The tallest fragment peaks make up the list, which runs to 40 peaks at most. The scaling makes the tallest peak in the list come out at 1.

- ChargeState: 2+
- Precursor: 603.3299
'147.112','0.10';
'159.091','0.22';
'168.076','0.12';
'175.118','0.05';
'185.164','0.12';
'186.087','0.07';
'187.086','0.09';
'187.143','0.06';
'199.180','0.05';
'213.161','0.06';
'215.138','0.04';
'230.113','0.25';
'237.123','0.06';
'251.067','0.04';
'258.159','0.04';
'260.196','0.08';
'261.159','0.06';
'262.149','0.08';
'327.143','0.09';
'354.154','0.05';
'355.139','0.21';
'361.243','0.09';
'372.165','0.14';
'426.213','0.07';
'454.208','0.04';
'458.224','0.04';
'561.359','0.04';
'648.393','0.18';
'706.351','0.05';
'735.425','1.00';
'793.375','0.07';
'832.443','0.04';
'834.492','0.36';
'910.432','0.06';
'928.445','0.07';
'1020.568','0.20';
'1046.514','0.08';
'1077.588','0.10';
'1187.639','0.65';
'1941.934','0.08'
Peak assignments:
147.112	y1 +K
260.196	y2 +L
361.243	y3 +T
561.359	y5 +SL
648.393	y6 +S
735.425	y7 +S
834.492	y8 +V
1020.568	y9 +W
1077.588	y10 +G
186.087	b2 +QG
372.165	b3 +W
168.076	b2-H2O
354.154	b3-H2O
355.139	b3-NH3
454.208	b4-NH3
928.445	b9-H2O
187.143	internal-LT-CO
215.138	internal-LT
159.091	imm W
Top candidate: QGWVSSSLTLK
How sure: 99%
Lower-ranked matches: none
PTMs: none
Calculated monoisotopic mass: 1204.6452 Da
Intensity explained: 60%
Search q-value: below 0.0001
Source protein: Basal cell adhesion molecule (BCAM, P50895)
Position in protein: 500-510
Organism: Homo sapiens
Observed mass: 1204.645 Da
Stretches of unproven order: S7-L8

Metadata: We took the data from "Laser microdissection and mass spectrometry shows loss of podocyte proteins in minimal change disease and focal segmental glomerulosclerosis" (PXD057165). The sample originates from Homo sapiens. The sample: material: kidney glomeruli (laser-microdissected, FFPE biopsy); clinical group: membranous nephropathy. The digesting enzyme was trypsin. Instrument: Q Exactive.